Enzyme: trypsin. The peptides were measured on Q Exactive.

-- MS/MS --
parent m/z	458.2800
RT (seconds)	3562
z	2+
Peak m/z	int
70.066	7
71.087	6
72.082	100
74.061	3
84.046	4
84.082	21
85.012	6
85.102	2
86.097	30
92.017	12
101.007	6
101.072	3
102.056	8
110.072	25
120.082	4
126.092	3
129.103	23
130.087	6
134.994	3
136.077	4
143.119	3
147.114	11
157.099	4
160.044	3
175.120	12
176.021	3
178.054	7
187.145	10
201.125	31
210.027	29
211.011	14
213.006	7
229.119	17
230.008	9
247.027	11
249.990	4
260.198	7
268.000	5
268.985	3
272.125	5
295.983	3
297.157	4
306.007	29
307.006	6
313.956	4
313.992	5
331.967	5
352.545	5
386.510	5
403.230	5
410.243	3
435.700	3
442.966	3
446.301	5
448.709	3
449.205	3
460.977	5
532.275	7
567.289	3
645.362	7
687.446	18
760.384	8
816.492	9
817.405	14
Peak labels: {"V immonium": 72.082, "E-H2O immonium": 84.046, "K-NH3 immonium": 84.082, "L/I immonium": 86.097, "E immonium": 102.056, "y1-H2O": 129.103, "y1-NH3": 130.087, "y1": 147.114, "a2": 201.125, "b2": 229.119, "y2": 260.198, "y4": 446.301, "y7": 687.446, "y8": 816.492}
Call: VEGAISVLK (70%); alternatively VEGALSVLK (30%)
The I/L forms fit the peaks equally well.
Precursor neutral mass: 914.545 Da